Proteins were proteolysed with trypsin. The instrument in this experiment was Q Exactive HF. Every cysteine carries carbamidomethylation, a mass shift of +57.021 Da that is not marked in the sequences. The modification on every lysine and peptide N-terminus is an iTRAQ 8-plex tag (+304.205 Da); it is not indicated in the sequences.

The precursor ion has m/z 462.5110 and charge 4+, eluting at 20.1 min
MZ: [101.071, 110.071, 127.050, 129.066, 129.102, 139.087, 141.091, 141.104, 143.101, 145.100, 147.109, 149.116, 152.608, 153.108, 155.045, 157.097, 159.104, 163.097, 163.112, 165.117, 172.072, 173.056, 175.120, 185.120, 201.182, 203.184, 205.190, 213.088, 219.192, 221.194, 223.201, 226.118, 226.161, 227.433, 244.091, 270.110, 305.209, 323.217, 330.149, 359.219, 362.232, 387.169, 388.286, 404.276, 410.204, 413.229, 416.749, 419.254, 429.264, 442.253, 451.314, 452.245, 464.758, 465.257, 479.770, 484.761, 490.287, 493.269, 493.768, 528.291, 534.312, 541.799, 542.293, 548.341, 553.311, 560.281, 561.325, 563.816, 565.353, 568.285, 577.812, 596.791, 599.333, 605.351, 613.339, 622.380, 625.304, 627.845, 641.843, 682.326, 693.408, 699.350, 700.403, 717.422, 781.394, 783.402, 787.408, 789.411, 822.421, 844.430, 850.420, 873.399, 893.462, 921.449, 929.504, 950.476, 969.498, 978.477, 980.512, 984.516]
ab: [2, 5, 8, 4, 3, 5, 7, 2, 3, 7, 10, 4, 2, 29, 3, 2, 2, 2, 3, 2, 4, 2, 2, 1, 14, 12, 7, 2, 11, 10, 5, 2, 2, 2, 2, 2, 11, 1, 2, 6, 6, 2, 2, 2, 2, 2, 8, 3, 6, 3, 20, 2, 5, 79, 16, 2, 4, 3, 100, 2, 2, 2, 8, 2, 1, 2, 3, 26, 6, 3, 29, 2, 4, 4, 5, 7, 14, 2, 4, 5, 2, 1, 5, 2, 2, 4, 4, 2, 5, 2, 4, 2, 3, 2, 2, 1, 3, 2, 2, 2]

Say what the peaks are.
y1+ +K at 451.314, y1++ at 226.161, y2+ +N at 565.353, y3+ +G at 622.380, y4+ +A at 693.408, b1+ +G at 362.232, b2+ +G at 419.254, b3+ +A at 490.287, b4+ +A at 561.325, b5+ +R at 717.422, b5++ at 359.219, b7+ +PN[+0.9840] at 929.504, b7++ at 465.257, b8++ +G at 493.768, b9++ +P at 542.293, b10++ +A at 577.812, b11++ +A at 613.339, b12++ +G at 641.843, y2-NH3+ at 548.341, y3-NH3+ at 605.351, b5-NH3+ at 700.403, b8-NH3+ at 969.498, b8-H2O++ at 484.761, internal-GA-CO at 101.071, internal-GA at 129.066, internal-GN at 172.072, internal-N[+0.9840]G at 173.056, internal-GPA at 226.118, cleaved tag at 305.209

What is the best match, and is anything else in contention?
GGAARPN[+0.9840]GPAAGNK
Chance of being right: 95%

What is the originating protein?
small monomeric GTPase (A0A8C2R855), residues 5 to 18 (other genes whose proteins hold it: 1).

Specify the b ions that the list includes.
b1, b2, b3, b4, b5, b7, b8, b9, b10, b11 and b12.

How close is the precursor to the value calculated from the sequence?
With a calculated m/z of 462.5140, the error comes to -6.6 ppm.

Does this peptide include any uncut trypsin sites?
Zero missed sites.